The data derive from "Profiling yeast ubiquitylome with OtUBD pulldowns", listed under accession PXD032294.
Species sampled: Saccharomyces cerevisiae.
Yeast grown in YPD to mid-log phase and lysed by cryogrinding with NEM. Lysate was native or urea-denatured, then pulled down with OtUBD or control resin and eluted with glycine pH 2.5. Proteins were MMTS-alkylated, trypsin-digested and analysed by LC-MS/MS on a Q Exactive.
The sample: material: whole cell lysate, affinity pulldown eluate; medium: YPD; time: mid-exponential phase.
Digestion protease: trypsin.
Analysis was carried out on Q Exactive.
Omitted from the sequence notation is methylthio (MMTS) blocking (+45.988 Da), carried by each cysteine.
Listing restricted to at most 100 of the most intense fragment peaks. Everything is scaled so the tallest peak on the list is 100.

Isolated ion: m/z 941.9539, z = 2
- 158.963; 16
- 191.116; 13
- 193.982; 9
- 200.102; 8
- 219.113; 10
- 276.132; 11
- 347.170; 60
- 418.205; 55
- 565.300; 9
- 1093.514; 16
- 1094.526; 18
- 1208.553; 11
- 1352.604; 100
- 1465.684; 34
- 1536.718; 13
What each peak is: 191.116 = a2 | 200.102 = internal-QA | 219.113 = b2 | 276.132 = internal-FQ | 347.170 = b3 | 418.205 = b4 | 565.300 = y4 | 1093.514 = y9 | 1094.526 = y9 13C | 1208.553 = y10 | 1352.604 = y12 | 1465.684 = y13 | 1536.718 = y14
Likeliest peptide: AFQAIGSDGNEVEYNLR
P(correct): 0.90
Bonds covered: 7 of 16 | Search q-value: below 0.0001 | Protein match: Exocyst complex component SEC3 (SEC3, P33332) | Organism: Saccharomyces cerevisiae | Observed mass: 1881.893 Da